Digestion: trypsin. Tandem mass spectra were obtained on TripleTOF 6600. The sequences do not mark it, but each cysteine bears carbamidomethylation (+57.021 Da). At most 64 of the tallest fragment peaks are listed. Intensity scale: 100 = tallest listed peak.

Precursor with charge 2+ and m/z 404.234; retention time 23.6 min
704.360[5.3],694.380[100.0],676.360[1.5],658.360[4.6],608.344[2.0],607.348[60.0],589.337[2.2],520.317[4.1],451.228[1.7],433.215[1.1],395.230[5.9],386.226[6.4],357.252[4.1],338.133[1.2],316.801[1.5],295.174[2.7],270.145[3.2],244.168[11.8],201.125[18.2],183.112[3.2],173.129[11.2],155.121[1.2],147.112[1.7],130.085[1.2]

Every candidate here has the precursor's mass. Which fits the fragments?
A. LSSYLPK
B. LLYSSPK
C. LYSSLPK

Answer: A

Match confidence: 99%
Assignments: {"147.112": "y1", "244.168": "y2", "357.252": "y3", "520.317": "y4", "607.348": "y5", "694.380": "y6", "201.125": "b2", "451.228": "b4", "130.085": "y1-NH3", "589.337": "y5-H2O", "295.174": "y5-H2O 2+", "183.112": "b2-H2O", "270.145": "b3-H2O", "433.215": "b4-H2O", "173.129": "a2", "395.230": "prec-H2O 2+"}